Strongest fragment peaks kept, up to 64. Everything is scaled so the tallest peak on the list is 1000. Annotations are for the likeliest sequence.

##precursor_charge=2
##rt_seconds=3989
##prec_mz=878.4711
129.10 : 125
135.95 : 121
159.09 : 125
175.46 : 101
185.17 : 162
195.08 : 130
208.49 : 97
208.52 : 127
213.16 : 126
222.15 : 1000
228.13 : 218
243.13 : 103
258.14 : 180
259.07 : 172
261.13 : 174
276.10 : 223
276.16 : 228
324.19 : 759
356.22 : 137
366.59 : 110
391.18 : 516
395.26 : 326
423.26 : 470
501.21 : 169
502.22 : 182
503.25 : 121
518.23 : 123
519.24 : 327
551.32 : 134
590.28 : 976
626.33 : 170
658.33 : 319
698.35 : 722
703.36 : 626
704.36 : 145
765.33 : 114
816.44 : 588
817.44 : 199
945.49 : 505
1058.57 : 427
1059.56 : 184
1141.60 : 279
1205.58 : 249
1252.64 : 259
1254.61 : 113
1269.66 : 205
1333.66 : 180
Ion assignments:
276.16  y2
391.18  y3
519.24  y4
590.28  y5
703.36  y6
816.44  y7
945.49  y8
1058.57  y9
1333.66  y11
324.19  b3
423.26  b4
551.32  b5
698.35  b6
129.10  y1-H2O
258.14  y2-H2O
502.22  y4-NH3
1141.60  y10-CH4SO
1269.66  y11-CH4SO
658.33  y11-H2O++
395.26  a4
185.17  internal-VL-CO
213.16  internal-VL
228.13  internal-VQ
243.13  internal-LE
261.13  internal-M(ox)L
276.10  internal-QM(ox)
356.22  internal-LEL
503.25  internal-M(ox)LEL
518.23  internal-QM(ox)LE
Potential peptides:
1. (pyro)-QVLVQM(ox)LELLAQDEK (0.90)
Modifications: cyclisation to pyroglutamate on the N-terminus and oxidation on M6
Calculated mass: 1754.9124 Da
Mass error: +8.7 ppm
Matched intensity: 73%
Backbone bonds with an ion: 11 of 14
Order taken from the database: Q1-L3, E14-K15

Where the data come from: Digestion was done with trypsin. Instrument = Q Exactive; fragmentation = HCD.